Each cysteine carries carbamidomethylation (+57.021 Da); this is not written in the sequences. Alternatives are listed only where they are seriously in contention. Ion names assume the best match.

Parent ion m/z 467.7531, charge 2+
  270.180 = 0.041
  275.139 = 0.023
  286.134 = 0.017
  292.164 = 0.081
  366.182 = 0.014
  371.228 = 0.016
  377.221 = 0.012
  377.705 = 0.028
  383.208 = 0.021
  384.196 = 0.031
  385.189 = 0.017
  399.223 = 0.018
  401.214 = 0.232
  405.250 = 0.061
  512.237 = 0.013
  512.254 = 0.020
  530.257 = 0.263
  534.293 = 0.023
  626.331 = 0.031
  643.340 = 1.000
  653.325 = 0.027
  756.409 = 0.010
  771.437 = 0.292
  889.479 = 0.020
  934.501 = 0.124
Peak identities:
401.21 y3 +PER
530.26 y4 +E
643.34 y5 +L
771.44 y6 +K
292.16 b2 +YK
405.25 b3 +L
534.29 b4 +E
383.21 y3-H2O
377.71 y6-NH3 2+
275.14 b2-NH3
934.50 parent
371.23 KLE internal
Possible sequences:
- YKLEPER 99%
Mods: none | Chemical formula: C42H67N11O13 | Monoisotopic mass: 933.4920 Da | Precursor mass error: -0.4 ppm | Share of listed intensity explained: 89% | Cleavages seen: 4 of 6 | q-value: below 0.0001 | Protein's organism: Caulobacter vibrioides | Residues the ladder does not order: P5-R7

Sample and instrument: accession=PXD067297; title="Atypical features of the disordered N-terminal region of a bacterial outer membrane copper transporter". Material from Caulobacter vibrioides NA1000 was analysed. Sample details: strain: NA1000; medium: PYE. The digestion used trypsin. Instrument: timsTOF Pro.